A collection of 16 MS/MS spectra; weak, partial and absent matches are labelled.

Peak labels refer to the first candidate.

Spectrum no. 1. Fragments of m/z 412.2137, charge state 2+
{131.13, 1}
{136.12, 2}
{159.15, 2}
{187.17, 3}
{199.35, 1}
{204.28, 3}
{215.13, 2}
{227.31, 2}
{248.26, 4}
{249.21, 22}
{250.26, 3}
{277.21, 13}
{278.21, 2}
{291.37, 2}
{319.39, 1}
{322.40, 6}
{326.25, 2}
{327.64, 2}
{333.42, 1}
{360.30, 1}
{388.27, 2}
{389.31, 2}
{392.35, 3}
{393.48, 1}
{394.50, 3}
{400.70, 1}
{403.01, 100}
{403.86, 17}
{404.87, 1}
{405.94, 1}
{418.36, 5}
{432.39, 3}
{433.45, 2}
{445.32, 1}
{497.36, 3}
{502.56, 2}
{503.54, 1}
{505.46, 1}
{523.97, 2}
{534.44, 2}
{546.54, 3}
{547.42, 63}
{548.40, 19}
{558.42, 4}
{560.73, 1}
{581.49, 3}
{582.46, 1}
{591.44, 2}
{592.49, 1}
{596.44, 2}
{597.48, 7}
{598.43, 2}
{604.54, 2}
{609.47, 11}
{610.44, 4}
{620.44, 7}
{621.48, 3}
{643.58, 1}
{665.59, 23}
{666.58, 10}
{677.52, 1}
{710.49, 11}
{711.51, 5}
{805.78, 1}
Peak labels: y2 +GK = 204.28; y4 +ID = 432.39; y5 +D = 547.42; y6 +Y = 710.49; b2 +LY = 277.21; b3 +D = 392.35; b5 +ID = 620.44; y2-NH3 = 187.17; a2 = 249.21; precursor-H2O(2+) = 403.01; y5 13C = 548.40; b5 13C = 621.48; y6 13C = 711.51
Candidate peptides: {"LYDIDGK": "98%"}

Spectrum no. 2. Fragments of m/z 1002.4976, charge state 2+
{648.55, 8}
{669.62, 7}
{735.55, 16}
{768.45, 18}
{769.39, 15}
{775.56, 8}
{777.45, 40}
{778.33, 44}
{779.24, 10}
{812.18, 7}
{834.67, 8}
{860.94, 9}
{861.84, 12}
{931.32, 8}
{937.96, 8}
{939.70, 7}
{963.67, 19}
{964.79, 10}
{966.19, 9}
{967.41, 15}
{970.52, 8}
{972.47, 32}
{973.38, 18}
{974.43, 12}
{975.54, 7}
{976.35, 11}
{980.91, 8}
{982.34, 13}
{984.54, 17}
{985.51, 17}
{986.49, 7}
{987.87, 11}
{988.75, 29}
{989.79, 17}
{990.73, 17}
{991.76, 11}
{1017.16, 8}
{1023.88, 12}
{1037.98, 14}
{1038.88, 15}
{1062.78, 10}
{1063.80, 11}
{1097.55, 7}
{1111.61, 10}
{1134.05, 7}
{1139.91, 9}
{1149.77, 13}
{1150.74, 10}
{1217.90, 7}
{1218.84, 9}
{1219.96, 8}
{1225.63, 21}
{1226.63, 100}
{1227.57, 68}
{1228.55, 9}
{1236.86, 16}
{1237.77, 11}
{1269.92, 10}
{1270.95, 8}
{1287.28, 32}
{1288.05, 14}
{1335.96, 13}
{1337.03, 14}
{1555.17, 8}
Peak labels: y6 = 648.55; y7 +S = 735.55; y8 +V = 834.67; y9 +E = 963.67; y10 +V = 1062.78; y11 +S = 1149.77; y12 +S = 1236.86; y13 +V = 1335.96; b8 = 669.62; b14 = 1269.92; y9 13C = 964.79; y11 13C = 1150.74; y12 13C = 1237.77; b14 13C = 1270.95
Candidate peptides: {"GGVDVAAVVSSVEVSSDNANK": "90%"}

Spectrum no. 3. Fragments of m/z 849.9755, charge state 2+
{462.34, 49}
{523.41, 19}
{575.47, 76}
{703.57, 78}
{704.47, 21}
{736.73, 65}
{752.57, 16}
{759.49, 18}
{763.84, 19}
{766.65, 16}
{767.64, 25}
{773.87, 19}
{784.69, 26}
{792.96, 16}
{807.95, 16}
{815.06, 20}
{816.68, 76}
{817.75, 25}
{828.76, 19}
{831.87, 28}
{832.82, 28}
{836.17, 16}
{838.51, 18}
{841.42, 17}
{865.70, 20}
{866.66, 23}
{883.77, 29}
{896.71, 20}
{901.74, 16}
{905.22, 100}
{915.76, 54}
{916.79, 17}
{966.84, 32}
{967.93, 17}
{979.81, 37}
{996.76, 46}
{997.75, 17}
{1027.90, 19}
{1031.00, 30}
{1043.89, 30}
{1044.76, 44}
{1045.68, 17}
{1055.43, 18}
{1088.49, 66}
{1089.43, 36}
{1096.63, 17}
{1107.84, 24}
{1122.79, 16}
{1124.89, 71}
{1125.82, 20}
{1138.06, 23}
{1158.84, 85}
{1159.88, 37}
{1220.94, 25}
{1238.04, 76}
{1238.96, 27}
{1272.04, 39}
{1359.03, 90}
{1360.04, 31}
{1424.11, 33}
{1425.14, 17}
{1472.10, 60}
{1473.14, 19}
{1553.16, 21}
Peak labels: y3 +WEK = 462.34; y4 +L = 575.47; y5 +Q = 703.57; y6 +L = 816.68; y7 +V = 915.76; y8 +E = 1044.76; y9 +N = 1158.84; y10 +L = 1272.04; y11 +S = 1359.03; y12 +L = 1472.10; y12(2+) = 736.73; b7 = 784.69; b8 +V = 883.77; b9 +L = 996.76; b10 +Q = 1124.89; b11 +L = 1238.04; b12 +W = 1424.11; b13 +E = 1553.16; b7-H2O = 766.65; b7-NH3 = 767.64; b8-H2O = 865.70; b8-NH3 = 866.66; b10-NH3 = 1107.84; b11-NH3 = 1220.94; precursor-H2O(2+) = 841.42; y5 13C = 704.47; y6 13C = 817.75; y7 13C = 916.79; b9 13C = 997.75; y8 13C = 1045.68; b10 13C = 1125.82; y9 13C = 1159.88; b11 13C = 1238.96; y11 13C = 1360.04; b12 13C = 1425.14; y12 13C = 1473.14
Candidate peptides: {"NILSLNEVLQLWEK": "99%"}

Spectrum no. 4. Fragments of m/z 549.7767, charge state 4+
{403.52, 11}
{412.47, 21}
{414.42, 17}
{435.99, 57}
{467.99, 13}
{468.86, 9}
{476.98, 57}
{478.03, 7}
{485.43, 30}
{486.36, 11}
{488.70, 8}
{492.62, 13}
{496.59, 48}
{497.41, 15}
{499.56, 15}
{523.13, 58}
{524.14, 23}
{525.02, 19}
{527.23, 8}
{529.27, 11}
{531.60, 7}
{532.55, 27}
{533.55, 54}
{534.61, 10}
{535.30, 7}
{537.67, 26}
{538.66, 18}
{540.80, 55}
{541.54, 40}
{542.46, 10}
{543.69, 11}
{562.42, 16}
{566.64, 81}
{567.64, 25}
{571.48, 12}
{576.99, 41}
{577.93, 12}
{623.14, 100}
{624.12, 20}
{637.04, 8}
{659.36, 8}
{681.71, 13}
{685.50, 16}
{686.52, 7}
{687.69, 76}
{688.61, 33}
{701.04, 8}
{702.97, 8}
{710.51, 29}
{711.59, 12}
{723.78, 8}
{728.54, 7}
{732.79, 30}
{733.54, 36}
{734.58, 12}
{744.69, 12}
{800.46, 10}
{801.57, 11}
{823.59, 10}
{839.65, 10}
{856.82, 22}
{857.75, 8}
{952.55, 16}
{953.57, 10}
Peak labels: y5 = 485.43; y10(2+) = 523.13; y11(2+) +S = 566.64; y12(2+) +L = 623.14; y13(2+) +E = 687.69; y14(3+) +L = 496.59; b7 = 710.51; b8 +L = 823.59; b8(2+) = 412.47; b9 +E = 952.55; b9(2+) = 476.98; b10(2+) +L = 533.55; b11(2+) +S = 576.99; b16(2+) = 856.82; y5 13C = 486.36; b7 13C = 711.59; b9 13C = 953.57
Candidate peptides: {"NHGQSGELELSPPHDIPAAAR": "90%"}

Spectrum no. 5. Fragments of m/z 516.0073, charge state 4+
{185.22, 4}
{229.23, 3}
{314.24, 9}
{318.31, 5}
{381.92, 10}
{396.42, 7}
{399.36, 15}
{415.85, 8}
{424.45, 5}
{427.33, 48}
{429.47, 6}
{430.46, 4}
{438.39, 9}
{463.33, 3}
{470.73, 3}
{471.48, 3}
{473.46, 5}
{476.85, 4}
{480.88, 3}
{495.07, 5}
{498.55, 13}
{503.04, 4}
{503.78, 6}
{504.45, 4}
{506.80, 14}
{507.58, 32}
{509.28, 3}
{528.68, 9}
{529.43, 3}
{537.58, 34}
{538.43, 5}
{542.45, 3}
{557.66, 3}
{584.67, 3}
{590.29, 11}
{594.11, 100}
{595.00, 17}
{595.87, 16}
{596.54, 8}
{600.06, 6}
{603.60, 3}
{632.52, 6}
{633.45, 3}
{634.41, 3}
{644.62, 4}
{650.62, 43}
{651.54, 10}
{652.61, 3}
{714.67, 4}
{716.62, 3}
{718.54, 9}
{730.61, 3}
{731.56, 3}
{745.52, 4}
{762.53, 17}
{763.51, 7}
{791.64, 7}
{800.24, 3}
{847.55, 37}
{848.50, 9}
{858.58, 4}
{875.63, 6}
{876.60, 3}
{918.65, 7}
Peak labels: y9(2+) = 537.58; y11(2+) +LI = 650.62; b4 = 463.33; b6 +GN = 634.41; b7(2+) +Q = 381.92; y10(2+) or b11(2+) = 594.11; b7 or y13-H2O(2+) = 762.53
Candidate peptides: {"LYDAGNQLIQAM[Oxidation]GEEHKK": "90%"}

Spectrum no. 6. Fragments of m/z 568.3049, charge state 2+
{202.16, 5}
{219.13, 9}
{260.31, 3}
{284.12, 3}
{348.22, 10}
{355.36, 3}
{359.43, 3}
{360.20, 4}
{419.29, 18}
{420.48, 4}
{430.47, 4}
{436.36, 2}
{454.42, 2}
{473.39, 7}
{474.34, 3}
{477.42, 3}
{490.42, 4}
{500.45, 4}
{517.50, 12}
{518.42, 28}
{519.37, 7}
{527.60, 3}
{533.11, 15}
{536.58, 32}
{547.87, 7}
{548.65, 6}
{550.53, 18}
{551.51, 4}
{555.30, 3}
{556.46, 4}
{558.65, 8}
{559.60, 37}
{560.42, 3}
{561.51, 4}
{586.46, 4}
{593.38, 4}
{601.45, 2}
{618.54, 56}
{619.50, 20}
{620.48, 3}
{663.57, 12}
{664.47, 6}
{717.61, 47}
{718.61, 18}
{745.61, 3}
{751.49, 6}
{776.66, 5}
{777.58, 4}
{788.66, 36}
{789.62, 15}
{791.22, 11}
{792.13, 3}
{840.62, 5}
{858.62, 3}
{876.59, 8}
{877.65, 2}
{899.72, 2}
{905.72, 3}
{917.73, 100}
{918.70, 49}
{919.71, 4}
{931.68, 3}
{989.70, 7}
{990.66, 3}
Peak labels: y2 +LK = 260.31; y3 +V = 359.43; y4 +A = 430.47; y5 +S = 517.50; y6 +T = 618.54; y7 +V = 717.61; y8 +A = 788.66; y9 +E = 917.73; y10(2+) +M[Oxidation] = 533.11; b2 +AM[Oxidation] = 219.13; b3 +E = 348.22; b4 +A = 419.29; b5 +V = 518.42; b9 = 876.59; b10 +L = 989.70; y9-H2O = 899.72; b9-H2O = 858.62; a5 = 490.42; precursor-H2O(2+) = 559.60; b4 13C = 420.48; b5 13C = 519.37; y7 13C = 718.61; y8 13C = 789.62; b9 13C = 877.65; y9 13C = 918.70; b10 13C = 990.66
Candidate peptides: {"AM[Oxidation]EAVTSAVLK": "99%"}

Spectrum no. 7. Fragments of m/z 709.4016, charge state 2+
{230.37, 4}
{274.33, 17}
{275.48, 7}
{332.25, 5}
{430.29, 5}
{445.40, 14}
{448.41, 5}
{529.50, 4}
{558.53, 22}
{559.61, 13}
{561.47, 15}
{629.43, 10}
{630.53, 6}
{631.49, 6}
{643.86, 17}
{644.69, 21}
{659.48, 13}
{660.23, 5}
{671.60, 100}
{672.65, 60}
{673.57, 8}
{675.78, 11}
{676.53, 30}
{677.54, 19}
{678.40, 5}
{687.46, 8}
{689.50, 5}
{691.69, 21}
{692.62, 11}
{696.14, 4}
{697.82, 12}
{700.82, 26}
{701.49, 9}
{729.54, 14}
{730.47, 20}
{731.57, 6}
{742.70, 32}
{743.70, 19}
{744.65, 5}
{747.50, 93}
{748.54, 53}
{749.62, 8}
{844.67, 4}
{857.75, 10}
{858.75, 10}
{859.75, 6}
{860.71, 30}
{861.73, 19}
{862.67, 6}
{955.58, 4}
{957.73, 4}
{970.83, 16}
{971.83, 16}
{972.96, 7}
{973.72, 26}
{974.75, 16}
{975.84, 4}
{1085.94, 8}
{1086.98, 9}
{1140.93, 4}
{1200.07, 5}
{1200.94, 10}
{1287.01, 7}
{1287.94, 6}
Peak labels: y4 = 448.41; y5 +L = 561.47; y6 +D = 676.53; y7 +A = 747.50; y8 +I = 860.71; y9 +L = 973.72; b3 +IFA = 332.25; b4 +I = 445.40; b5 +L = 558.53; b6 +I = 671.60; b7 +A = 742.70; b8 +D = 857.75; b9 +L = 970.83; b10 +D = 1085.94; y4-H2O = 430.29; y6-NH3 = 659.48; y7-H2O = 729.54; y7-NH3 = 730.47; y11-NH3 = 1140.93; precursor-H2O(2+) = 700.82; y7-NH3 13C = 731.57; b7 13C = 743.70; y7 13C = 748.54; y8 13C = 861.73; y9 13C = 974.75
Candidate peptides: {"IFAILIADLDNSL": "99%"}

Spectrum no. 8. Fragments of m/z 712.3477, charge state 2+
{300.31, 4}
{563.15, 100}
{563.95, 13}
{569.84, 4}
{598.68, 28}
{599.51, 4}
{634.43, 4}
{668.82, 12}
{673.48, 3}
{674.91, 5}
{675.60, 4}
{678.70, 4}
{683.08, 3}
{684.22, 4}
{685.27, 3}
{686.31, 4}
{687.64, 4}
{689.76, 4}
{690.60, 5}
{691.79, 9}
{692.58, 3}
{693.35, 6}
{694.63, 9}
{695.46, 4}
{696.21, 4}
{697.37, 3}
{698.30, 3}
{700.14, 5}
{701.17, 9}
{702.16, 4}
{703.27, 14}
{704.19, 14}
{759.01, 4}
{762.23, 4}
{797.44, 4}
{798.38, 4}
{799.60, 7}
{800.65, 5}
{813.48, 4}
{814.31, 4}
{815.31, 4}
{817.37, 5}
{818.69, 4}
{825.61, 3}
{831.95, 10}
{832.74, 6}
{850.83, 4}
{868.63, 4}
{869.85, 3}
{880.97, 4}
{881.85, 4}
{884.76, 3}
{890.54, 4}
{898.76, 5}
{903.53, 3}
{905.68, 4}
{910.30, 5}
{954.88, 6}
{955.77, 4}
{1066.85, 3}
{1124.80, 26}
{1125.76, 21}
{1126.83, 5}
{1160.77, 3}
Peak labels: y6 = 799.60; y7 +V = 898.76; y9 +PE = 1124.80; y9(2+) = 563.15; y10(2+) +A = 598.68; b3 +DLA = 300.31; b8 = 868.63; precursor-H2O(2+) = 703.27; y9 13C = 1125.76
Candidate peptides: {"DLAPEVNESFFR": "99%"}

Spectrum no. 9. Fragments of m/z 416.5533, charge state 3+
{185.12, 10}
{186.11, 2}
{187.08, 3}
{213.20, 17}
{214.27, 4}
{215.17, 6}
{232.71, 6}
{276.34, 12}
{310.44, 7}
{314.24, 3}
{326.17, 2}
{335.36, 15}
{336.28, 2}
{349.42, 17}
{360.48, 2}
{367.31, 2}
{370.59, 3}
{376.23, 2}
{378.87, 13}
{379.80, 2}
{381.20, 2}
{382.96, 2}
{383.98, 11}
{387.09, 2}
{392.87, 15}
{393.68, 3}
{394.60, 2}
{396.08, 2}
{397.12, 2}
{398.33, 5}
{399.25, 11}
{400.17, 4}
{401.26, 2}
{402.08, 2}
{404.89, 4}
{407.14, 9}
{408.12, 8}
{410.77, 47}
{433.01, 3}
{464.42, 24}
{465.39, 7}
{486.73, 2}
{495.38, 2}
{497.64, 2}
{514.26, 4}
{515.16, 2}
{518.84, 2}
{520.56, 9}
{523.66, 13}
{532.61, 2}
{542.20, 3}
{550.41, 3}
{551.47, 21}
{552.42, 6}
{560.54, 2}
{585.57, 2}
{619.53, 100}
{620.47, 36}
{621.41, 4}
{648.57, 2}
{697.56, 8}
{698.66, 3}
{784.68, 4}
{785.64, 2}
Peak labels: y4 = 464.42; b2 +AL = 185.12; b5 +HDL = 550.41; b6 +F = 697.56; b7 +S = 784.68; b7(2+) = 392.87; b7-H2O(2+) = 383.98; b6(2+) or y3-H2O = 349.42; y5 or b10(2+) = 551.47; precursor-H2O(3+) = 410.77; y4 13C = 465.39; b7 13C = 785.64
Candidate peptides: {"ALHDLFSPYGK": "90%"}

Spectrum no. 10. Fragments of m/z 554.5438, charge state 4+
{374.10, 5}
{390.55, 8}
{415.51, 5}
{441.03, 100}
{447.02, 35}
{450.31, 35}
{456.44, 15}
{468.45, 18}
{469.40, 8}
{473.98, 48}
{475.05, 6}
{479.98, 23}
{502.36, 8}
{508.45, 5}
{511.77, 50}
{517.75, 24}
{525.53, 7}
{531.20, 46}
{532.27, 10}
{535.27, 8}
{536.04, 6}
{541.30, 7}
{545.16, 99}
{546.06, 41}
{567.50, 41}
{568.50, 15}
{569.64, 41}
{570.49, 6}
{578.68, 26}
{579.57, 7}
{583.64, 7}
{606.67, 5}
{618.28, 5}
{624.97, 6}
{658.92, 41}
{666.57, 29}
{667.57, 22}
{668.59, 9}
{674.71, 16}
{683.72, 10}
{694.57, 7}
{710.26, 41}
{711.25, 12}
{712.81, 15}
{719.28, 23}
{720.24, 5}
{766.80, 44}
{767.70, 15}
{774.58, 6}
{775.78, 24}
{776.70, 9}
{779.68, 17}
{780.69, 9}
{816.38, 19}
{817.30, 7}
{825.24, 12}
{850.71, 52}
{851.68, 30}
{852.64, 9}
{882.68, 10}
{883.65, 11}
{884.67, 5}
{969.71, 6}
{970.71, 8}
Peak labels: y4 = 468.45; y5 +V = 567.50; y6 +V = 666.57; y7 +L = 779.68; y7(2+) = 390.55; y8 +A = 850.71; y10(2+) +PL = 531.20; y13(2+) +PEH = 712.81; b10(2+) = 578.68; b12(2+) +PL = 683.72; b13(2+) +A = 719.28; b14(2+) +L = 775.78; b14(3+) = 517.75; b15(2+) +V = 825.24; b7-H2O = 774.58; b12-H2O(2+) = 674.71; y7 13C = 780.69; y8 13C = 851.68
Candidate peptides: {"EITHSSHPEHPLALVVSAYK": "99%"}

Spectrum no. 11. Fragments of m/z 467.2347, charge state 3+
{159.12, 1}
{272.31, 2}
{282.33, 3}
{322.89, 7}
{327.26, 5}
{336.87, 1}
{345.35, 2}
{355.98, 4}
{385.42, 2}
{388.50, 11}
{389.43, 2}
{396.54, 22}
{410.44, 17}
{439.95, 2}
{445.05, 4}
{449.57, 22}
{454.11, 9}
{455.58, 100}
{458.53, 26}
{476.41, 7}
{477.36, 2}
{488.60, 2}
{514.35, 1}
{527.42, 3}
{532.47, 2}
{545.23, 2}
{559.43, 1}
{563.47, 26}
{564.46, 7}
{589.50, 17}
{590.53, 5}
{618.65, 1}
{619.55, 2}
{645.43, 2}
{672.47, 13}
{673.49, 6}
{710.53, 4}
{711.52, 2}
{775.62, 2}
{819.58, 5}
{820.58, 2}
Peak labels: y4 = 476.41; y5 +S = 563.47; y5(2+) = 282.33; y6 +F = 710.53; y6(2+) = 355.98; y4-H2O = 458.53; b5-H2O = 672.47; b6-H2O = 819.58; b6-H2O(2+) = 410.44; b7-H2O(2+) = 454.11; y4 13C = 477.36; y5 13C = 564.46; b5-H2O 13C = 673.49; y6 13C = 711.52; b6-H2O 13C = 820.58
Candidate peptides: {"EYHFLFSSLEK": "90%"}

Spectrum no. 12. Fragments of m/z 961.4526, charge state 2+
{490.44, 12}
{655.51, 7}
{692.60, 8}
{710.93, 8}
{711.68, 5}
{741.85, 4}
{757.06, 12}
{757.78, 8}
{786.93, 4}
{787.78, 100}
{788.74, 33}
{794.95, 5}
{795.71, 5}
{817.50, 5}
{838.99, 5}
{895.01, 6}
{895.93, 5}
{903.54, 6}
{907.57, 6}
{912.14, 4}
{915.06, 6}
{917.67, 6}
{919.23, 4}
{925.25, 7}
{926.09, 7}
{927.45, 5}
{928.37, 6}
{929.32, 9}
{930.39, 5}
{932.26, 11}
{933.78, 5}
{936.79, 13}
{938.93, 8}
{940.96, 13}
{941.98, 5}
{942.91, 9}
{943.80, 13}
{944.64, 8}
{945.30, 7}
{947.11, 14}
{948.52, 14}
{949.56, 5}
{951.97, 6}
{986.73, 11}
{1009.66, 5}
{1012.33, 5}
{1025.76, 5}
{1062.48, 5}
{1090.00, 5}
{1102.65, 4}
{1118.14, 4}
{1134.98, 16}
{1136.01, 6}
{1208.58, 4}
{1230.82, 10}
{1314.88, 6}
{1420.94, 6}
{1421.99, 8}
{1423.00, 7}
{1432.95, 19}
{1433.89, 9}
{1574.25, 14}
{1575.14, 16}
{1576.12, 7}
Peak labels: y4 = 490.44; y6 +SD = 692.60; y8 +ED = 936.79; b8 = 986.73; b10 +ED = 1230.82; b12 +SD = 1432.95; b12 13C = 1433.89
Candidate peptides: {"LRPVEFEDEDSDFPAR": "85%", "something else": "15%"}

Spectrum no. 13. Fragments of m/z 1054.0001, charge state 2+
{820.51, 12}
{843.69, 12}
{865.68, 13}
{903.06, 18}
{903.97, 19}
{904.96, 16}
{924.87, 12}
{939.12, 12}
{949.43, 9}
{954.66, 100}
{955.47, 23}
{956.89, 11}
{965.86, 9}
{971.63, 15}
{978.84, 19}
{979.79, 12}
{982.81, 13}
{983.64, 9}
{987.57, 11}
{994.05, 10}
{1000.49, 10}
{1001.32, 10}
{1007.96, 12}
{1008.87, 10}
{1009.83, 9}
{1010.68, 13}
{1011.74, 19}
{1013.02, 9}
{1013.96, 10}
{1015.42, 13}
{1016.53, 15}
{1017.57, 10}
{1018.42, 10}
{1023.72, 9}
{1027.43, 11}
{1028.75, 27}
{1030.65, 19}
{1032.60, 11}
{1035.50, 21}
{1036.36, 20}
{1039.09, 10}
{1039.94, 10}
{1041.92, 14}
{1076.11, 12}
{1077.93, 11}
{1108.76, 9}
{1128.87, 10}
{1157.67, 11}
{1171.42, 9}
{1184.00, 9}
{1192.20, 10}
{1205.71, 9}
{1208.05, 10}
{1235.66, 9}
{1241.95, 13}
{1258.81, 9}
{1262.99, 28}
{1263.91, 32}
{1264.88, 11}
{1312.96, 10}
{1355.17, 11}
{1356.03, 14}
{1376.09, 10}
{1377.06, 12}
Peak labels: no assignments
Candidate peptides: {"HLENGGDYLLAEMDGFLGR": "60%", "something else": "40%"}

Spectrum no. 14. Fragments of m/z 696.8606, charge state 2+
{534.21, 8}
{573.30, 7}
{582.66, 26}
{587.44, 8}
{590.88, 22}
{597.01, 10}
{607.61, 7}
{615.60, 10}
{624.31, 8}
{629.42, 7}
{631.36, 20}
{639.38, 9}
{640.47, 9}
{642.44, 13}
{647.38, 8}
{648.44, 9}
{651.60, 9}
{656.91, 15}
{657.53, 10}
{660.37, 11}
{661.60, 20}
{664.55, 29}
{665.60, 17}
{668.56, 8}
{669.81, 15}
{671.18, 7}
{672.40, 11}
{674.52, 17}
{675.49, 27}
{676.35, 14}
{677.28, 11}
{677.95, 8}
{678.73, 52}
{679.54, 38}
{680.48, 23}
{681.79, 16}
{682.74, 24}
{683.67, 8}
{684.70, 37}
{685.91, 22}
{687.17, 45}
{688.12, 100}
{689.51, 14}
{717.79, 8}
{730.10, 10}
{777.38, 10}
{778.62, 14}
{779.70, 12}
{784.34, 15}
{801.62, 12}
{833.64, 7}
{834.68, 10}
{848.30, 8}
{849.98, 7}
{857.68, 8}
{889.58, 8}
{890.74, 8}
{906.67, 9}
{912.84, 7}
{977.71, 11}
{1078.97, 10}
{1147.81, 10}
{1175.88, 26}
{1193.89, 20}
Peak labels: y7 = 631.36; y8 +F = 778.62; y9 +Q = 906.67; y10 +A = 977.71; y12 +DT = 1193.89; y13(2+) +K = 661.60; b6 = 615.60; b8 +FA = 833.64; b12 = 1175.88; a6 = 587.44; precursor-H2O(2+) = 688.12
Candidate peptides: {"AKDTAQFAGGLDAK": "99%"}

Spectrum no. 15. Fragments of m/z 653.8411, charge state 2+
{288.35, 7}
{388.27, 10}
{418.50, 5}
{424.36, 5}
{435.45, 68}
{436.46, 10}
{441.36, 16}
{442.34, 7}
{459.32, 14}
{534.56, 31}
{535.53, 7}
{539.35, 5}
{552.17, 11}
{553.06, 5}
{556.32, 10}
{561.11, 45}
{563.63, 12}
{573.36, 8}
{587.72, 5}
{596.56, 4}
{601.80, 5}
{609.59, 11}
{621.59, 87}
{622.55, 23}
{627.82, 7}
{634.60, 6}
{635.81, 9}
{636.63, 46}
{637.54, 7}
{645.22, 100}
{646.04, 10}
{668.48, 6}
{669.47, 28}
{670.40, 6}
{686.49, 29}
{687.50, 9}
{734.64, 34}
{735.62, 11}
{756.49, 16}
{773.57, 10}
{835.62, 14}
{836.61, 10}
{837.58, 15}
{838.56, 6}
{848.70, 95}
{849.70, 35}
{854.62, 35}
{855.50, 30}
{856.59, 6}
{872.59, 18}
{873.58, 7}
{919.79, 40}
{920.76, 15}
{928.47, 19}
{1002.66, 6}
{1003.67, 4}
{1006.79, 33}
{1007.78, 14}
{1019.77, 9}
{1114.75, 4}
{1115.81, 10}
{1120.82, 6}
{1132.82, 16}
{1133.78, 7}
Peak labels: y2 +LR = 288.35; y3 +F = 435.45; y4 +V = 534.56; y5 +S = 621.59; y6 +L = 734.64; y7 +N = 848.70; y8 +A = 919.79; y9 +S = 1006.79; y10 +N = 1120.82; y10(2+) = 561.11; y11(2+) +A = 596.56; b4 = 388.27; b5 +A = 459.32; b6 +N = 573.36; b7 +L = 686.49; b8 +S = 773.57; b9 +V = 872.59; b10 +F = 1019.77; b11 +L = 1132.82; y3-NH3 = 418.50; y10-H2O(2+) = 552.17; b5-H2O = 441.36; b6-NH3 = 556.32; b7-H2O = 668.48; b7-NH3 = 669.47; b8-NH3 = 756.49; b9-H2O = 854.62; b10-NH3 = 1002.66; b11-H2O = 1114.75; b11-NH3 = 1115.81; precursor-H2O(2+) = 645.22; y3 13C = 436.46; y4 13C = 535.53; y5 13C = 622.55; b7-NH3 13C = 670.40; b7 13C = 687.50; y6 13C = 735.62; y7 13C = 849.70; b9 13C = 873.58; y8 13C = 920.76; b10-NH3 13C = 1003.67; y9 13C = 1007.78; b11 13C = 1133.78
Candidate peptides: {"DANSANLSVFLR": "99%"}

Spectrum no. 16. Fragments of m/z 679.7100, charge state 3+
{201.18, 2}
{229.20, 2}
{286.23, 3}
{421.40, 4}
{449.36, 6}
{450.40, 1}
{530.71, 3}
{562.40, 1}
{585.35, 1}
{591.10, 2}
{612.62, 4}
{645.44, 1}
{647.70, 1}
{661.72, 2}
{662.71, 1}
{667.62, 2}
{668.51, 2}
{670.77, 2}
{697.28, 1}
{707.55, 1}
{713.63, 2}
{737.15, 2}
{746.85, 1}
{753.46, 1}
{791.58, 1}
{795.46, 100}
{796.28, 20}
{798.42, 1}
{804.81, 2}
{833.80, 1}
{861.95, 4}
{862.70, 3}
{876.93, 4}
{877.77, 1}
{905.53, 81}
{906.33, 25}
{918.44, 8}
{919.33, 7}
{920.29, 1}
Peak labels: y6 = 667.62; y13(2+) = 591.10; y17(2+) = 795.46; y17(3+) = 530.71; y18(2+) +Y = 876.93; b3 +DIG = 286.23; b4 +Y = 449.36; a4 = 421.40; b4 13C = 450.40
Candidate peptides: {"DIGYPVVLGSGVAAAAAHLQK": "90%"}

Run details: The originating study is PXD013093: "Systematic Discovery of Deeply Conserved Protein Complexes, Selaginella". The sample comes from Selaginella moellendorffii. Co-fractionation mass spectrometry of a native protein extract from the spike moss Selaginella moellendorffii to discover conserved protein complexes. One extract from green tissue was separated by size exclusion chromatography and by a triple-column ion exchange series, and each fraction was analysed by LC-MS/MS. Protein digestion was performed with trypsin. Tandem mass spectra were obtained on Orbitrap Fusion Lumos. Fragments were measured at unit resolution, so match them within 0.5 m/z.